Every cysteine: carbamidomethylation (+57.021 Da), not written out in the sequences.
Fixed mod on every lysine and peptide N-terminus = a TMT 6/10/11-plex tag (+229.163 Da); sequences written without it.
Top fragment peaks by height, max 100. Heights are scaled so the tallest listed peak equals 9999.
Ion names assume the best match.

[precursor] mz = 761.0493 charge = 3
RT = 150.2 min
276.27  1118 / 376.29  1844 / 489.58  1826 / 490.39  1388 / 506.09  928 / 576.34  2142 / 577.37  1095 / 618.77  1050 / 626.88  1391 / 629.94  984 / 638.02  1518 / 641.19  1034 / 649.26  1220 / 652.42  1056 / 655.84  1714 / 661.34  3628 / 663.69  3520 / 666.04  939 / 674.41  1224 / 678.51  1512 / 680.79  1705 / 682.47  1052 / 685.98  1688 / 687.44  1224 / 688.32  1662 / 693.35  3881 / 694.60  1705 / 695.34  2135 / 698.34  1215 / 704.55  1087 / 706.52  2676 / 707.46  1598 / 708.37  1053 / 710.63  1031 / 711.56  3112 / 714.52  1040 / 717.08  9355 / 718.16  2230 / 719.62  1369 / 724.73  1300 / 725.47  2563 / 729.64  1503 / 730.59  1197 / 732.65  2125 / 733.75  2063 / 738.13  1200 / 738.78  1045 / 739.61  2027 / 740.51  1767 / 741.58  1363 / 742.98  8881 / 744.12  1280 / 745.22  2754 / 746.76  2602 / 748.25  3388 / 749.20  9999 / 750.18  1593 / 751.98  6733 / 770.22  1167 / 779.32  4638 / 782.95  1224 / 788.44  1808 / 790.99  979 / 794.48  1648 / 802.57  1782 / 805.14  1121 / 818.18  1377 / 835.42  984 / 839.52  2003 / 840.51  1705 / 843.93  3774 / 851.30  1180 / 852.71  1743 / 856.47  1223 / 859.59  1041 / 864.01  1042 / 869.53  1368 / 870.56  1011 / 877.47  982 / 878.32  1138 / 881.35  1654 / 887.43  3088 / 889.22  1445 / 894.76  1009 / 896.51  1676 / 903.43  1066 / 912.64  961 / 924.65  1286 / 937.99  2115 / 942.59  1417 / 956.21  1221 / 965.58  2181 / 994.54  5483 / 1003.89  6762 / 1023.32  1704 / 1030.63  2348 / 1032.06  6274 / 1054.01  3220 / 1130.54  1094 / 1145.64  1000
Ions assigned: 276.27 (y2) | 626.88 (b8 2+) | 678.51 (y6) | 742.98 (b10-H2O 2+) | 751.98 (b10 2+) | 779.32 (y7) | 802.57 (b11 2+ or b5) | 843.93 (b12-H2O 2+) | 887.43 (b13-H2O 2+) | 942.59 (y8) | 965.58 (b6) | 994.54 (b15-H2O 2+) | 1003.89 (b15 2+) | 1054.01 (b16 2+) | 1130.54 (y10)
Possible sequences: {"GWDTLYWTSYTTSTITR": "90%"}
Modified residues: only the fixed ones | Molecular formula: C102[13C]4H154N23[15N]O32 | Intensity explained: 25% | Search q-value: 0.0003 | From protein: Prolow-density lipoprotein receptor-related protein 1 (Lrp1, Q91ZX7) | Position in protein: 2294-2310 | Protein's organism: Mus musculus | Precursor neutral mass: 2280.126 Da | Order not fixed by the main ion series: G1-Y6, T12-I15

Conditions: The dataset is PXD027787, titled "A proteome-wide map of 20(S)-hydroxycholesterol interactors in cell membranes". Species: Mus musculus. Experimental condition: strain: NIH3T3; material: cell lysate; extract: biotinylated 20(S)-hydroxycholesterol probe pulldown; method: TMT6plex labelling, real-time search. Proteolysis was carried out with trypsin. Fragmentation used: CID. Low-resolution MS/MS; allow 0.5 m/z on fragment masses.